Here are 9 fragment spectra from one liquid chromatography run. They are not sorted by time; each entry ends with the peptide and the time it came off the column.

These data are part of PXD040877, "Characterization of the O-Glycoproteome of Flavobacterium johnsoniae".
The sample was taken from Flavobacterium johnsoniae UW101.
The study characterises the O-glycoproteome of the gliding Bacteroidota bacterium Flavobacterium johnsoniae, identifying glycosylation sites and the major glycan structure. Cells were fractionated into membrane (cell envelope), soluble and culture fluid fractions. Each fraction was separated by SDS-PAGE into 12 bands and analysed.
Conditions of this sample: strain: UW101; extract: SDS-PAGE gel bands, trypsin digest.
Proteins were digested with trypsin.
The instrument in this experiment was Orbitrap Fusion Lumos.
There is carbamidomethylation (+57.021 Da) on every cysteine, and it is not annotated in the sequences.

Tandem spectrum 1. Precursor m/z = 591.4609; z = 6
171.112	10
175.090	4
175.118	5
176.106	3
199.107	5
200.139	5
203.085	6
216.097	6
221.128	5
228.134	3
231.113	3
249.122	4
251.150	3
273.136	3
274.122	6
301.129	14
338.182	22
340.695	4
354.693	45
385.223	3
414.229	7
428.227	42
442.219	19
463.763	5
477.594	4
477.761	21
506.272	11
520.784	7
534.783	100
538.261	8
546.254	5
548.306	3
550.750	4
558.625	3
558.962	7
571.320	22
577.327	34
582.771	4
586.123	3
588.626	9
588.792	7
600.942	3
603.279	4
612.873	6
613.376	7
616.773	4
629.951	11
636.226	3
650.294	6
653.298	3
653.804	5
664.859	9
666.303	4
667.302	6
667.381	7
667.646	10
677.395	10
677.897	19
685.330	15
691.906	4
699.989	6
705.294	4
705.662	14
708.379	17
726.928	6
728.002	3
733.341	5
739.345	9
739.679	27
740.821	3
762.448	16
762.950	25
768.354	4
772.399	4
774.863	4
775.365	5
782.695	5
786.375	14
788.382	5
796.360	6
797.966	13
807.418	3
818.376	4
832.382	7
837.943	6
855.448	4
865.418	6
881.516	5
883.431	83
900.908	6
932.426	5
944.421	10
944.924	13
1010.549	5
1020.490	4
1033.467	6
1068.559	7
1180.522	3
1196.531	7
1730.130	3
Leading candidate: RTEALHFVGGIFTNLSHDHLDYHPTFAEYR 0.99
Ions assigned: 171.112 is internal-GI, 175.118 is y1, 199.107 is internal-PT, 200.139 is internal-NL-CO, 216.097 is internal-TN, 221.128 is internal-FT-CO, 228.134 is internal-NL, 231.113 is internal-FT-H2O, 249.122 is internal-FT, 251.150 is internal-LH, 273.136 is internal-YH-CO, 301.129 is internal-YH, 338.182 is y2, 354.693 is b6++, 428.227 is b7++, 442.219 is y7++, 477.761 is b8++, 506.272 is b9++, 534.783 is b10++, 538.261 is y4, 546.254 is internal-PTFAE, 571.320 is b5, 588.626 is precursor-NH3^6, 588.792 is precursor-NH3^6 isotope, 600.942 is y14+++, 629.951 is y15+++, 664.859 is b12++, 667.646 is y16+++, 685.330 is y5, 705.662 is y17+++, 708.379 is b6, 739.345 is y18+++, 772.399 is b14++, 774.863 is y12++, 775.365 is y12++ isotope, 786.375 is y6, 832.382 is y13++, 855.448 is b7, 865.418 is y7-H2O, 883.431 is y7, 900.908 is y14++, 944.421 is y15++, 944.924 is y15++ isotope, 1020.490 is y8, 1068.559 is b10
Recorded at 40.4 min

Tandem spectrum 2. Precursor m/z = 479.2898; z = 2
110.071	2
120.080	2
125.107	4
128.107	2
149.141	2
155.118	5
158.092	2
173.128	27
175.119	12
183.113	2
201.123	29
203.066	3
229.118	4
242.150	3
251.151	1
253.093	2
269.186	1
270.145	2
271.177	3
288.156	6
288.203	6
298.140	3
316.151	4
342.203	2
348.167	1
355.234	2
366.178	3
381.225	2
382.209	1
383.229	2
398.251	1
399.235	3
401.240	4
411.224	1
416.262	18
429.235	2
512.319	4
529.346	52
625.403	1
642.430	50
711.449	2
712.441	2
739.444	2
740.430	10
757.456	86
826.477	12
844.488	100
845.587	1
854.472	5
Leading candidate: ISDLLQLR 0.99
Ions assigned: 158.092 is y1-NH3, 173.128 is a2, 175.119 is y1, 183.113 is b2-H2O, 201.123 is b2, 203.066 is internal-SD, 229.118 is internal-DL, 242.150 is internal-LQ, 271.177 is y2-NH3, 288.156 is a3, 288.203 is y2, 298.140 is b3-H2O, 316.151 is b3, 342.203 is internal-DLL, 355.234 is internal-LLQ, 398.251 is y3-H2O, 399.235 is y3-NH3, 401.240 is a4, 411.224 is b4-H2O, 416.262 is y3, 429.235 is b4, 512.319 is y4-NH3, 529.346 is y4, 625.403 is y5-NH3, 642.430 is y5, 739.444 is y6-H2O, 740.430 is y6-NH3, 757.456 is y6, 826.477 is y7-H2O, 844.488 is y7
Recorded at 37.7 min

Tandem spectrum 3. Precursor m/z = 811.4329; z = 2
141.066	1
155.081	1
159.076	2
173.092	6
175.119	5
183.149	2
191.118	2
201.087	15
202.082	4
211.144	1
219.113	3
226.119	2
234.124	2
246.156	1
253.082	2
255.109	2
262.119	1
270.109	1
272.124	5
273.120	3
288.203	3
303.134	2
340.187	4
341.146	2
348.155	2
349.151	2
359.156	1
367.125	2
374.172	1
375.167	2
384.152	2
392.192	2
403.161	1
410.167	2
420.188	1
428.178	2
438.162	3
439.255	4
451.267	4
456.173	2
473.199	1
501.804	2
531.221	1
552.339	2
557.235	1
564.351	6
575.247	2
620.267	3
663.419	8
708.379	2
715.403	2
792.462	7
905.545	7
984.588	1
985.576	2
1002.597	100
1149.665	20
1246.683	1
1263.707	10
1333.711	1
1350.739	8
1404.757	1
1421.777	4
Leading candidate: AEASNFPLEVLYLR 0.99
Ions assigned: 141.066 is internal-AS-H2O, 159.076 is internal-AS, 173.092 is a2, 175.119 is y1, 183.149 is internal-PL-CO, 201.087 is b2, 202.082 is internal-SN, 211.144 is internal-PL, 234.124 is internal-NF-CO, 255.109 is internal-ASN-H2O, 262.119 is internal-NF, 272.124 is b3, 273.120 is internal-ASN, 288.203 is y2, 340.187 is internal-PLE, 341.146 is b4-H2O, 349.151 is internal-SNF, 359.156 is b4, 420.188 is internal-ASNF, 439.255 is internal-PLEV, 451.267 is y3, 456.173 is b5-NH3, 473.199 is b5, 501.804 is y8++, 552.339 is internal-PLEVL, 564.351 is y4, 620.267 is b6, 663.419 is y5, 715.403 is internal-PLEVLY, 792.462 is y6, 905.545 is y7, 984.588 is y8-H2O, 985.576 is y8-NH3, 1002.597 is y8, 1149.665 is y9, 1246.683 is y10-NH3, 1263.707 is y10, 1333.711 is y11-NH3, 1350.739 is y11, 1404.757 is y12-NH3, 1421.777 is y12
Recorded at 45.6 min

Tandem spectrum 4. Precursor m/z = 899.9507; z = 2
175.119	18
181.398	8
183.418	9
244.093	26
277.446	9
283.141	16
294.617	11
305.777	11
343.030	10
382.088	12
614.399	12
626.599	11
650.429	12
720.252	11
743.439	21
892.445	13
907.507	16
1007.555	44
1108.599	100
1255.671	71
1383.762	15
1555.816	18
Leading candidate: NEGDKFTTYEIVNIR 0.99
Ions assigned: 175.119 is y1, 244.093 is b2, 614.399 is y5, 743.439 is y6, 1007.555 is y8, 1108.599 is y9, 1255.671 is y10, 1383.762 is y11, 1555.816 is y13
Recorded at 34.1 min

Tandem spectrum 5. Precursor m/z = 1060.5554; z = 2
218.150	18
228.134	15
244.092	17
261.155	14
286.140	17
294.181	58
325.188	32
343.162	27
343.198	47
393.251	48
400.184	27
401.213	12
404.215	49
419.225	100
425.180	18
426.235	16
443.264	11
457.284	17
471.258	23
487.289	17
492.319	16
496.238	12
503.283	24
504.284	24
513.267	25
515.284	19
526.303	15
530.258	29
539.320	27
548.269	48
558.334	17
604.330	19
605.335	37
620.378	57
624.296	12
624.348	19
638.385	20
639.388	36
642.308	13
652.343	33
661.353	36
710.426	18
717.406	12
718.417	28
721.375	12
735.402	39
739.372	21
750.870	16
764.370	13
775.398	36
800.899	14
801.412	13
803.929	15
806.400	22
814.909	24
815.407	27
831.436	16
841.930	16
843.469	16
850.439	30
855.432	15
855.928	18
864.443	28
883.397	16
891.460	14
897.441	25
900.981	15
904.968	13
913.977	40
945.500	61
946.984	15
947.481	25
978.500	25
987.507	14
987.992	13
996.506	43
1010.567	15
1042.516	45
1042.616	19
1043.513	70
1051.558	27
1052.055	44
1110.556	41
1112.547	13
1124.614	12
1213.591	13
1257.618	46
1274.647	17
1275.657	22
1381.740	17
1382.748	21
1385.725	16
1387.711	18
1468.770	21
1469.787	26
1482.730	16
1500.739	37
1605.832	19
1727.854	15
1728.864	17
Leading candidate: KVTGEHSGTVNFKDGAVVFK 0.99
Ions assigned: 228.134 is internal-GAV, 244.092 is internal-DGA, 294.181 is y2, 343.162 is internal-DGAV, 393.251 is y3, 425.180 is internal-TGEH, 487.289 is a5, 492.319 is y4, 515.284 is b5, 620.378 is y6, 624.348 is a6, 652.343 is b6, 717.406 is y7-H2O, 721.375 is b7-H2O, 735.402 is y7, 739.372 is b7, 750.870 is b14++, 806.400 is b16-NH3++, 814.909 is b16++, 815.407 is b16++ isotope, 855.432 is b17-H2O++, 855.928 is b17-NH3++, 864.443 is b17++, 897.441 is b9, 904.968 is b18-H2O++, 913.977 is b18++, 946.984 is y18++, 947.481 is y18++ isotope, 978.500 is b10-H2O, 987.507 is b19++, 987.992 is y19-NH3++, 996.506 is b10, 1010.567 is y9, 1051.558 is precursor-H2O++, 1052.055 is precursor-NH3++, 1110.556 is b11, 1124.614 is y10, 1257.618 is b12, 1381.740 is y13, 1382.748 is y13 isotope, 1385.725 is b13, 1468.770 is y14, 1482.730 is b14-H2O, 1500.739 is b14, 1605.832 is y15, 1727.854 is b17, 1728.864 is b17 isotope
Recorded at 25.9 min

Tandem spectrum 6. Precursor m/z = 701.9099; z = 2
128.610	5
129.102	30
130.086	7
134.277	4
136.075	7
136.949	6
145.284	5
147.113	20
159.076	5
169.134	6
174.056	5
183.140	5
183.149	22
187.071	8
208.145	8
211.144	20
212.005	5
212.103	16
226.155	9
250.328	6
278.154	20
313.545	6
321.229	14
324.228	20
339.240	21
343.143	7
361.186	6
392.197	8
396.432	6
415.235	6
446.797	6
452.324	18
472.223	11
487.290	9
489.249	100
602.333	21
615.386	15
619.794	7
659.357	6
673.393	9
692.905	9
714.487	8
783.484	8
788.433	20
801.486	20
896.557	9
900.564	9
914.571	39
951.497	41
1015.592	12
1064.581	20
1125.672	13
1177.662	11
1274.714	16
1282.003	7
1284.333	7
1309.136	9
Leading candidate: KPLLYSVIPNMK 0.99
Ions assigned: 129.102 is y1-H2O, 130.086 is y1-NH3, 136.075 is Imm-Y, 147.113 is y1, 183.149 is internal-PL-CO, 208.145 is b2-H2O, 211.144 is internal-PL, 212.103 is internal-PN, 226.155 is b2, 278.154 is y2, 321.229 is b3-H2O, 324.228 is internal-PLL, 339.240 is b3, 343.143 is internal-PNM, 392.197 is y3, 452.324 is b4, 472.223 is y4-NH3, 487.290 is internal-PLLY, 489.249 is y4, 602.333 is y5, 615.386 is b5, 673.393 is internal-PLLYSV, 692.905 is precursor-H2O++, 783.484 is b7-H2O, 788.433 is y7, 801.486 is b7, 896.557 is b8-H2O, 914.571 is b8, 951.497 is y8, 1064.581 is y9, 1125.672 is b10, 1177.662 is y10, 1274.714 is y11
Recorded at 35.5 min

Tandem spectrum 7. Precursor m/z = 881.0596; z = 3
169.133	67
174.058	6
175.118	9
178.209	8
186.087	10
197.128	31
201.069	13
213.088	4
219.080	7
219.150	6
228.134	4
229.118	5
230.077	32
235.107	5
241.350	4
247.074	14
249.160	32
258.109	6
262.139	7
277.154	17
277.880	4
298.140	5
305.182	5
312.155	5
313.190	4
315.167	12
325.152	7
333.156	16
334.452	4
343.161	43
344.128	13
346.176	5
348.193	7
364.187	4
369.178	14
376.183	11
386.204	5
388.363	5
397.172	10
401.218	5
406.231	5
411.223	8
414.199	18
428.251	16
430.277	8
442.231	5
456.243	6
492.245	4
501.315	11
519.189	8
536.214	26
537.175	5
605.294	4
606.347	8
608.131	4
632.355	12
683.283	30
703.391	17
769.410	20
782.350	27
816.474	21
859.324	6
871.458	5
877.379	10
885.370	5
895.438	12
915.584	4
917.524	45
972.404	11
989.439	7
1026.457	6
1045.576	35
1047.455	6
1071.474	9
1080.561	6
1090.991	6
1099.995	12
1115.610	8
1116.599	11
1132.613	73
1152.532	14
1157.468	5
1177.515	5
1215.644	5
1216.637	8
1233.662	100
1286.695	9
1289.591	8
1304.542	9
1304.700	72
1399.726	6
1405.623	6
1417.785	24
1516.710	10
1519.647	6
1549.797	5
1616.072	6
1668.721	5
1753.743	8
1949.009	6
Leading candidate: MDPVFGQLSFDDHEQIVFCNDK 0.99
Ions assigned: 219.080 is a2, 247.074 is b2, 262.139 is y2, 344.128 is b3, 376.183 is y3, 519.189 is y4-NH3, 536.214 is y4, 683.283 is y5, 782.350 is y6, 877.379 is y14++, 895.438 is y7, 989.439 is y16-NH3++, 1026.457 is y17++, 1090.991 is y18-H2O++, 1099.995 is y18++, 1152.532 is y9, 1289.591 is y10, 1519.647 is y12, 1753.743 is y14
Recorded at 42.4 min

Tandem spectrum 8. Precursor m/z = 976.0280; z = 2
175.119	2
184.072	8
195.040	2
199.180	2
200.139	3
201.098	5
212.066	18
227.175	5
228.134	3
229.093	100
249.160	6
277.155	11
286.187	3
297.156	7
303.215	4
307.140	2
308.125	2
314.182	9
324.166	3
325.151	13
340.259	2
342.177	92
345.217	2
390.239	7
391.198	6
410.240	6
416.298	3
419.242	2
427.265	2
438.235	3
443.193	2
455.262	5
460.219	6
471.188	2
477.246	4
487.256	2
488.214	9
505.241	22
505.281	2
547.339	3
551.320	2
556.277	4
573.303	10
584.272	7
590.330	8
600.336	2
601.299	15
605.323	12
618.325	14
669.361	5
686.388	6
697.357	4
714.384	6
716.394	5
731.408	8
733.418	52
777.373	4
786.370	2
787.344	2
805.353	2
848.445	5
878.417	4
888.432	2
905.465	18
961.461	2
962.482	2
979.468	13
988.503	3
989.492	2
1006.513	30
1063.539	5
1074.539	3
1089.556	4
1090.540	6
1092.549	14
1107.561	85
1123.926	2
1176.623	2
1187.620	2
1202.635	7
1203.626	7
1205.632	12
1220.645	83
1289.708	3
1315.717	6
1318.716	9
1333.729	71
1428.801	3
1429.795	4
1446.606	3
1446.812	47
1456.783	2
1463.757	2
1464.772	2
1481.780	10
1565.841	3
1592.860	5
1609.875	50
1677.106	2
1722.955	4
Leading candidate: NNIYLLLTTGDWMLRK 0.99
Ions assigned: 199.180 is internal-LL-CO, 200.139 is internal-NI-CO, 201.098 is a2, 212.066 is b2-NH3, 227.175 is internal-LL, 228.134 is internal-NI, 229.093 is b2, 249.160 is internal-IY-CO, 277.155 is internal-IY, 286.187 is y2-NH3, 303.215 is y2, 314.182 is a3, 324.166 is b3-H2O, 325.151 is b3-NH3, 340.259 is internal-LLL, 342.177 is b3, 390.239 is internal-IYL, 391.198 is internal-NIY, 416.298 is y3, 477.246 is a4, 488.214 is b4-NH3, 505.241 is b4, 547.339 is y4, 590.330 is a5, 601.299 is b5-NH3, 618.325 is b5, 714.384 is b6-NH3, 716.394 is y5-NH3, 731.408 is b6, 733.418 is y5, 848.445 is y6, 888.432 is y7-NH3, 905.465 is y7, 988.503 is y8-H2O, 989.492 is y8-NH3, 1006.513 is y8, 1089.556 is y9-H2O, 1090.540 is y9-NH3, 1107.561 is y9, 1202.635 is y10-H2O, 1203.626 is y10-NH3, 1220.645 is y10, 1315.717 is y11-H2O, 1333.729 is y11, 1428.801 is y12-H2O, 1429.795 is y12-NH3, 1446.812 is y12, 1592.860 is y13-NH3, 1609.875 is y13, 1722.955 is y14
Recorded at 45.4 min

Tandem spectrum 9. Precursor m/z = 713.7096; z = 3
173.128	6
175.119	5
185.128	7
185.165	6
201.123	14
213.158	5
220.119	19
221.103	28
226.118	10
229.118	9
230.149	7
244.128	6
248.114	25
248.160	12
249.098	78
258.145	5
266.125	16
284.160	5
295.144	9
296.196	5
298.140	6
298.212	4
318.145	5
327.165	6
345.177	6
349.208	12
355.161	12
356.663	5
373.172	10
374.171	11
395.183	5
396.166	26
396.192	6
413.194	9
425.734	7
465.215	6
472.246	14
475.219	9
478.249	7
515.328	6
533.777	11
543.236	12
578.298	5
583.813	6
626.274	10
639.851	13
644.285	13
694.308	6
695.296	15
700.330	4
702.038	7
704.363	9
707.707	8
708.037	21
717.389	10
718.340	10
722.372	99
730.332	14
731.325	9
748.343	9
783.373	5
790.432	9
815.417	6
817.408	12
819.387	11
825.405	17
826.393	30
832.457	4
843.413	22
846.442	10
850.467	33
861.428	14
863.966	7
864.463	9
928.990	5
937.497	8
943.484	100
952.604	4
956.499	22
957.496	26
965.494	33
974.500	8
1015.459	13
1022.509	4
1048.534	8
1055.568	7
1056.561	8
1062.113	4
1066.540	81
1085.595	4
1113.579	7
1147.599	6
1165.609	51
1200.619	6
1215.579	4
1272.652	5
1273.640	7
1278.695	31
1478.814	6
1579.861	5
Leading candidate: QHFFTSILVTDKPFETTK 0.99
Ions assigned: 173.128 is internal-SI-CO, 185.165 is internal-LV-CO, 201.123 is internal-SI, 213.158 is internal-LV, 230.149 is y2-H2O, 244.128 is internal-DK, 248.114 is b2-H2O, 248.160 is y2, 249.098 is b2-NH3, 266.125 is b2, 295.144 is internal-FF, 327.165 is internal-TDK-H2O, 345.177 is internal-TDK, 349.208 is y3, 374.171 is internal-PFE, 395.183 is b3-H2O, 396.166 is b3-NH3, 396.192 is internal-FFT, 413.194 is b3, 425.734 is y7++, 475.219 is internal-PFET, 478.249 is y4, 533.777 is y9++, 543.236 is b4-NH3, 639.851 is y11++, 644.285 is b5-NH3, 704.363 is y6-H2O, 707.707 is precursor-H2O+++, 708.037 is precursor-NH3+++, 722.372 is y6, 730.332 is b6-H2O, 748.343 is b6, 790.432 is y14++, 832.457 is y7-H2O, 843.413 is b7-H2O, 850.467 is y7, 861.428 is b7, 863.966 is y15++, 864.463 is y15++ isotope, 928.990 is y16-NH3++, 937.497 is y16++, 956.499 is b8-H2O, 957.496 is b8-H2O isotope, 965.494 is y8, 974.500 is b8, 1048.534 is y9-H2O, 1055.568 is b9-H2O, 1056.561 is b9-NH3, 1066.540 is y9, 1147.599 is y10-H2O, 1165.609 is y10, 1278.695 is y11, 1478.814 is y13, 1579.861 is y14
Recorded at 36.0 min